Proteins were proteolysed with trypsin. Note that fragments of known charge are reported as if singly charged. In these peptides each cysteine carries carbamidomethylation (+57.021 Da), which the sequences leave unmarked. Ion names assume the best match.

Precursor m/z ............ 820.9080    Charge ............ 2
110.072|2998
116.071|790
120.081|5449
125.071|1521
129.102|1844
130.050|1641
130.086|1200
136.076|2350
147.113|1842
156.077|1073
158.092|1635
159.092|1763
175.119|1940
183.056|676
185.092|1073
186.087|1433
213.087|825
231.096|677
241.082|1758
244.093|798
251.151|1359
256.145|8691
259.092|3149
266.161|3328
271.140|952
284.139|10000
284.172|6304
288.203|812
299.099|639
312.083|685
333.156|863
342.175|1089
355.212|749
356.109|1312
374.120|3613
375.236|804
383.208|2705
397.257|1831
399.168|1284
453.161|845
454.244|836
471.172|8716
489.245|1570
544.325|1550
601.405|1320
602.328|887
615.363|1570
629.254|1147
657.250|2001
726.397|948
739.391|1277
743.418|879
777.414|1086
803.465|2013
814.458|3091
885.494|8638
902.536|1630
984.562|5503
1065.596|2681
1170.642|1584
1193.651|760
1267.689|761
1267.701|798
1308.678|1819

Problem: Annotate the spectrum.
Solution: y1 (147.113), y2 (284.172), y3 (397.257), y4 (544.325), y5 (615.363), y6 (743.418), y7 (814.458), y8 (885.494), y9 (984.562), y10 (1170.642), y11 (1267.689), b1 (130.050), b2 (259.092), b3 (374.120), b4 (471.172), b5 (657.250), y1-H2O (129.102), y1-NH3 (130.086), y2-H2O (266.161), y6-NH3 (726.397), b2-H2O (241.082), b3-H2O (356.109), b4-H2O (453.161), a2 (231.096), a5 (629.254), internal DP-CO (185.092), internal DP (213.087), internal IH (251.151), internal PW-CO (256.145), internal AAQ (271.140), internal PW (284.139), internal AAQA (342.175), internal PWV (383.208), internal DPW (399.168), internal PWVA (454.244), imm. H (110.072), imm. F (120.081), imm. W (159.092)

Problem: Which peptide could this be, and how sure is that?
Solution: (fo)-TEDPWVAAQAFIHK 0.90